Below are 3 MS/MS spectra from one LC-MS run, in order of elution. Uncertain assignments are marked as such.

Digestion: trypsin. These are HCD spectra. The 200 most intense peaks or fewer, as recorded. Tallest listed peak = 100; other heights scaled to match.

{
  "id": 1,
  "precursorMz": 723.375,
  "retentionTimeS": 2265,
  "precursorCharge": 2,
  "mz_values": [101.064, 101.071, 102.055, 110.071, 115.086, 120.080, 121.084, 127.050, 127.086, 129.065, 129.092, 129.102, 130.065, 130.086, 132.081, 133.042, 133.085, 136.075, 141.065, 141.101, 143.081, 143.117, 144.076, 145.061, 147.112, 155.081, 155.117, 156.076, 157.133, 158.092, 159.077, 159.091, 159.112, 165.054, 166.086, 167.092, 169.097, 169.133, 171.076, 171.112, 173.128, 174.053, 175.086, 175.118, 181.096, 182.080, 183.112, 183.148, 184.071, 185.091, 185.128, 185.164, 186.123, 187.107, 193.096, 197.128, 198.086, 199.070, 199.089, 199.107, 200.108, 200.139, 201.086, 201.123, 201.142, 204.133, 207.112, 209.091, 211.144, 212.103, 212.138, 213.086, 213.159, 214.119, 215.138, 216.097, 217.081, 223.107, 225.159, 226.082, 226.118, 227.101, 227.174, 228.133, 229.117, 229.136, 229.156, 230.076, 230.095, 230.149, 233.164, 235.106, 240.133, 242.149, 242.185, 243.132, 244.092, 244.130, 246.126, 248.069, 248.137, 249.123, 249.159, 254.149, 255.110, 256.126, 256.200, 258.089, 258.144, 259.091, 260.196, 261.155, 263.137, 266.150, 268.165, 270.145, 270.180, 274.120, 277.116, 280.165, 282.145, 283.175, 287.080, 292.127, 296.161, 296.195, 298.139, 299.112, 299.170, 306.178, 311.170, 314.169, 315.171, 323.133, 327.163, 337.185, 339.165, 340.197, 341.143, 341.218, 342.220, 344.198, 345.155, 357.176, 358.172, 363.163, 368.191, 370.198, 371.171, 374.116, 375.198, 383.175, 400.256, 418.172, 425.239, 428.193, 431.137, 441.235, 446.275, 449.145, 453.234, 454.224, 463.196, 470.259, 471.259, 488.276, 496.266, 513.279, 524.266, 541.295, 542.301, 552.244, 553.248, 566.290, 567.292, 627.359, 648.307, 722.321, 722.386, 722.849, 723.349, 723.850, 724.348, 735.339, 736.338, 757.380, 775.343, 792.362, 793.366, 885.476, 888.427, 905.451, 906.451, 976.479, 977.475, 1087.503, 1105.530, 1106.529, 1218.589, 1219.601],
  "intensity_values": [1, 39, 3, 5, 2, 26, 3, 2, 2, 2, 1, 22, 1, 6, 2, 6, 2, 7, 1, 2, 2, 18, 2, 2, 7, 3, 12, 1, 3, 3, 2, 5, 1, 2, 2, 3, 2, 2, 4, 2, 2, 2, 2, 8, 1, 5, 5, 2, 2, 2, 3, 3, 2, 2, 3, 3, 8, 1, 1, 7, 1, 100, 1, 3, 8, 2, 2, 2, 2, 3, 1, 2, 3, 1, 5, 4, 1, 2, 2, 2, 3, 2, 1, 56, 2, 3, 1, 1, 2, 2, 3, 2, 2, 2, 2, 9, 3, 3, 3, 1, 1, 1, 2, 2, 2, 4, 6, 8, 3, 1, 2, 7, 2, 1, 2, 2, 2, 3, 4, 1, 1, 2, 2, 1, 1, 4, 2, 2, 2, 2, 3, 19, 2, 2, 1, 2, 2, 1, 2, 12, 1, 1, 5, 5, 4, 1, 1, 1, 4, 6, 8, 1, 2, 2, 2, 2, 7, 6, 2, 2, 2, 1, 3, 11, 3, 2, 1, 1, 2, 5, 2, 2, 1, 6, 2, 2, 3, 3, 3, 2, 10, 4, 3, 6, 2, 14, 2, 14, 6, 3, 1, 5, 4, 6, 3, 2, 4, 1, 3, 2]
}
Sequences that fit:
#1 (cam)-AVLEALGSC(cam)LNNK: 0.85
Chemical formula: C60H104N18O21S; Theoretical neutral mass: 1444.7344 Da; Share of listed intensity explained: 54%; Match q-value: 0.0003; Order not shown by the fragments: none
What each peak is:
a2 200.139
b2 228.133
a1 101.071
y1-H2O 129.102
internal LEA 314.169
internal LG-CO 143.117
y7 792.362
b3 341.218
b4 470.259
internal LE 243.132
a2 iso1 201.142
y3 375.198
y2 261.155
y1 147.112
y6 735.339
y9 976.479
imm C(cam) 133.042
y7 iso1 793.366
y1-NH3 130.086
y8 905.451
internal LE-CO 215.138
b5 541.295
y3-NH3 358.172
y10 1105.530
y8 iso1 906.451
imm E 102.055
y2-NH3 244.130
y11 1218.589
internal AL-CO 157.133
internal C(cam)L 274.120
internal VL-CO 185.164
internal C(cam)L-CO 246.126
internal LGS 258.144
b2 iso1 229.136
internal AL 185.128
y5 648.307
b4 iso1 471.259
y9 iso1 977.475
internal VL 213.159
y4 488.276
y11 iso1 1219.601
y7-NH3 775.343
y8++ 453.234
internal LGSC(cam) 418.172
internal LGS-H2O 240.133
b1 129.065
internal LEA iso1 315.171
internal LG 171.112
internal ALG 242.149
y6 iso1 736.338
y10-H2O 1087.503
internal GS-H2O 127.050
b5 iso1 542.301
internal GS 145.061
b3 iso1 342.220
internal SC(cam) 248.069
internal LEA-H2O 296.161
internal EA 201.086
y8-NH3 888.427
y10 iso1 1106.529

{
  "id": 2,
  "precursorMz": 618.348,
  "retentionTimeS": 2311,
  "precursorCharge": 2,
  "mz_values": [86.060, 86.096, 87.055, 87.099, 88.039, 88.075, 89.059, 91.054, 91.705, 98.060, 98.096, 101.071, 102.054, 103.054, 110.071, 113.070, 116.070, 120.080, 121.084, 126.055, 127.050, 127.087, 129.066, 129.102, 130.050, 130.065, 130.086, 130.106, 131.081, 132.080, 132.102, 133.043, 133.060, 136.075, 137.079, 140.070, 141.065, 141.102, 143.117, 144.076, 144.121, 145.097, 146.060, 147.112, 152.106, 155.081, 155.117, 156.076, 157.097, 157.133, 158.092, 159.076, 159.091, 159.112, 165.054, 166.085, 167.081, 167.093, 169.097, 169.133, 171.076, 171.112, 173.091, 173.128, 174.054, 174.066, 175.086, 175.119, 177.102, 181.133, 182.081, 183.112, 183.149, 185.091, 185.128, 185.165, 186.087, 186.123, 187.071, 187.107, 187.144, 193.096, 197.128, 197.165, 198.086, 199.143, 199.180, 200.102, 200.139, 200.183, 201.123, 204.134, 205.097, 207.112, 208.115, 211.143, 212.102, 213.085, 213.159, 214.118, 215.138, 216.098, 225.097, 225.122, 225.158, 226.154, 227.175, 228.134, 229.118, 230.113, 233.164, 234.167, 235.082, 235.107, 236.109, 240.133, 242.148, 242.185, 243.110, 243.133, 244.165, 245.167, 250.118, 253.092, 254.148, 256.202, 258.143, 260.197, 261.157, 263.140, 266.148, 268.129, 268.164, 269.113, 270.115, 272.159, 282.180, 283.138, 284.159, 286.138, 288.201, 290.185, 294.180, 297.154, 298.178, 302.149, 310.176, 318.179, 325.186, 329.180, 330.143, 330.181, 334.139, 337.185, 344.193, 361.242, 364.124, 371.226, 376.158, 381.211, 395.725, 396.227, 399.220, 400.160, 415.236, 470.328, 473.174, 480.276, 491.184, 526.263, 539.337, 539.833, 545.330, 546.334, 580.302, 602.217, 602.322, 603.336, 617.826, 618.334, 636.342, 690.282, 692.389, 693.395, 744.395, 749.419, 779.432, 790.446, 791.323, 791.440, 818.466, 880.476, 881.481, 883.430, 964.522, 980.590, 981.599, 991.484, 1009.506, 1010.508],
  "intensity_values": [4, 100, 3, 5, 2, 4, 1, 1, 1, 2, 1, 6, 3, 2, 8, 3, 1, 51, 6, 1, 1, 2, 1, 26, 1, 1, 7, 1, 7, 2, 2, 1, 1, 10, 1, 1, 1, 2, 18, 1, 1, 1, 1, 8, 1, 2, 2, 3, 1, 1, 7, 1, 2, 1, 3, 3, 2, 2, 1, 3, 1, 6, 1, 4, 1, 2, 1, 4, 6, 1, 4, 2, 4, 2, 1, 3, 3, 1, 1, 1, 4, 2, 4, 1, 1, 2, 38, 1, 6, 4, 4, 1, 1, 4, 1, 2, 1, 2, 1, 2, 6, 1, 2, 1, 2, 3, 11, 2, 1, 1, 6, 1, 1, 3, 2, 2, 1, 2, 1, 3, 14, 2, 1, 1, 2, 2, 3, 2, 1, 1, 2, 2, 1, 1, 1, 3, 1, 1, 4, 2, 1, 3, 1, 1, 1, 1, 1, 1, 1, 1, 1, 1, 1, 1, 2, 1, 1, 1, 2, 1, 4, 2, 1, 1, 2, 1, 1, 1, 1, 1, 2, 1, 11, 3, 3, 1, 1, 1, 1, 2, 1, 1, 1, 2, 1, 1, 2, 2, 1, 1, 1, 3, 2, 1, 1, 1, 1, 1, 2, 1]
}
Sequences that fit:
#1 LLETSFPSTLK: 0.80
What each peak is:
imm L/I 86.096
imm F 120.080
a2 199.180
y1-H2O 129.102
y5 545.330
b2 227.175
y1 147.112
y1-NH3 130.086
internal TL 215.138
imm F iso1 121.084
imm L/I iso1 87.099
internal TL-H2O 197.128
internal SF-CO 207.112
a2 iso1 200.183
internal TL-CO 187.144
imm E 102.054
internal SF 235.107
y8 880.476
y5 iso1 546.334
internal LE 243.133
y2 260.197
internal PS 185.091
internal PST-H2O 268.129
y7 779.432
internal PST 286.138
y2-H2O 242.185
y8 iso1 881.481
internal PS-H2O 167.081
y9 1009.506
y6 692.389
y7-H2O++ 381.211
y3 361.242
internal SF-CO iso1 208.115
internal PSTL 399.220
internal PS-CO 157.097
internal LE-H2O 225.122
y9 iso1 1010.508

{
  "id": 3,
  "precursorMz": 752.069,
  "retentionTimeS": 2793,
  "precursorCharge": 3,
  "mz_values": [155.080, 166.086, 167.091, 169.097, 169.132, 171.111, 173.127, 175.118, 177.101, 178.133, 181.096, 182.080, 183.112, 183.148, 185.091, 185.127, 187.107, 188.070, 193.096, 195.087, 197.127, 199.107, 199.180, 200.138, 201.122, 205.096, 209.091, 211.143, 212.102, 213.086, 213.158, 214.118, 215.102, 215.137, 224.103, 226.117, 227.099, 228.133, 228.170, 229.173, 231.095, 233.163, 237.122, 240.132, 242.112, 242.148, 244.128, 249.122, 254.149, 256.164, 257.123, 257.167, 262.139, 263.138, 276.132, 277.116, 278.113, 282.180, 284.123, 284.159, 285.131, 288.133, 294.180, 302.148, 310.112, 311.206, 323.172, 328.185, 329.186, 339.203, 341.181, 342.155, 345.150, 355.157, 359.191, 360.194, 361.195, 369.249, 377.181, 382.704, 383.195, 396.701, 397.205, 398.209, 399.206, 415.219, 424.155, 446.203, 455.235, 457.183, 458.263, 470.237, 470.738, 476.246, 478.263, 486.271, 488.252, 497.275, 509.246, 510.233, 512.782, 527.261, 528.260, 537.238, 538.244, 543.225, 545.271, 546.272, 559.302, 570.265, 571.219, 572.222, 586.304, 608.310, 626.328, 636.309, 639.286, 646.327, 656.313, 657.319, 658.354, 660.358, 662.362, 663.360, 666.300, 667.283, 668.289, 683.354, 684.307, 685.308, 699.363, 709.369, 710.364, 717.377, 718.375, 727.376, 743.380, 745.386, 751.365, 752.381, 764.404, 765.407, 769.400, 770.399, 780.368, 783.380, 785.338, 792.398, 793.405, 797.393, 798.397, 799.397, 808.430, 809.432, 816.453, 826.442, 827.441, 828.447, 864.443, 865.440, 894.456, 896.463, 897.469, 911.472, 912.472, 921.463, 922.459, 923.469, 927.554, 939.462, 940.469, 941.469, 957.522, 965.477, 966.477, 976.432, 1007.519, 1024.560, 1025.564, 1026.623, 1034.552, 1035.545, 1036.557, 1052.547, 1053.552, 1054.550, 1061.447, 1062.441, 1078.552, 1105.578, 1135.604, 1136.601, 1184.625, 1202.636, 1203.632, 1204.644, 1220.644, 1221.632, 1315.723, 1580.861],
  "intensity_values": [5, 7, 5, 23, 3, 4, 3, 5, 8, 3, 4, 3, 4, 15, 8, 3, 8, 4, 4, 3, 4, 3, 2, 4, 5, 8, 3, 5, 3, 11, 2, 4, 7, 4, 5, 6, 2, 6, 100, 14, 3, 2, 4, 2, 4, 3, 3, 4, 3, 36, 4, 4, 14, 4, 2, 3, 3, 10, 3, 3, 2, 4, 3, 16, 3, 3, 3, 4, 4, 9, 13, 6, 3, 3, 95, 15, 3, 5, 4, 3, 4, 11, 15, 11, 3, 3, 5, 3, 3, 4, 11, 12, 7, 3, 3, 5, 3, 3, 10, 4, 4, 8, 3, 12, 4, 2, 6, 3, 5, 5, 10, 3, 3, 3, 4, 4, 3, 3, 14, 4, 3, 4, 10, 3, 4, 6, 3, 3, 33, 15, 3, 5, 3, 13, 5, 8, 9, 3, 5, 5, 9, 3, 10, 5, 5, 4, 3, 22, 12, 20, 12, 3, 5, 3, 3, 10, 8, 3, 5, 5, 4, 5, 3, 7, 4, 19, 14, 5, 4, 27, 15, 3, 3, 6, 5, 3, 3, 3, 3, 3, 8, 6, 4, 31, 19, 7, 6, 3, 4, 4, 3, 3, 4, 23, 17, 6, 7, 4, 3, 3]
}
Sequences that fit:
#1 (cam)-VVLNDGHFIPALGFGTTVPDK: 0.70
What each peak is:
a2 228.170
y3 359.191
b2 256.164
b9 1052.547
b8 939.462
y12 1202.636
internal PA 169.097
b7 792.398
y9 921.463
b9 iso1 1053.552
y12 iso1 1203.632
b8 iso1 940.469
y3 iso1 360.194
internal IP-CO 183.148
y9 iso1 922.459
a2 iso1 229.173
y2 262.139
y7 717.377
y3-H2O 341.181
b8++ 470.237
b7 iso1 793.405
y4 458.263
internal PD 213.086
b7++ 396.701
b14++ 769.400
internal IPA 282.180
internal PALG 339.203
a7 764.404
y10 1034.552
internal GF-CO 177.101
internal GF 205.096
internal PD-CO 185.091
a8 911.472
b11 1220.644
b8++ iso1 470.738
b9 iso2 1054.550
y12 iso2 1204.644
internal GHF 342.155
internal LN 228.133
internal TV 201.122
internal IP 211.143
y5 559.302
y8 864.443
internal PALGF 486.271
y8 iso1 865.440
internal NDGH 424.155
y7 iso1 718.375
internal GH-CO 167.091
b3 369.249
y9 iso2 923.469
a8 iso1 912.472
internal LN-CO 200.138
internal VP 197.127
internal TV-H2O 183.112
y6 660.358
internal LG 171.111
y12-H2O 1184.625
b2 iso1 257.167
y11 1105.578
internal DGHF 457.183
a7 iso1 765.407
a9 1024.560
y2-H2O 244.128
internal GH 195.087
b8 iso2 941.469
y13 1315.723
internal TV-CO 173.127
internal VP-CO 169.132
a9 iso1 1025.564
y3 iso2 361.195
internal GHFI 455.235
internal ALG 242.148
y7-H2O 699.363
internal DGH 310.112
internal AL 185.127
y13++ 658.354
internal HF 285.131
internal VL 213.158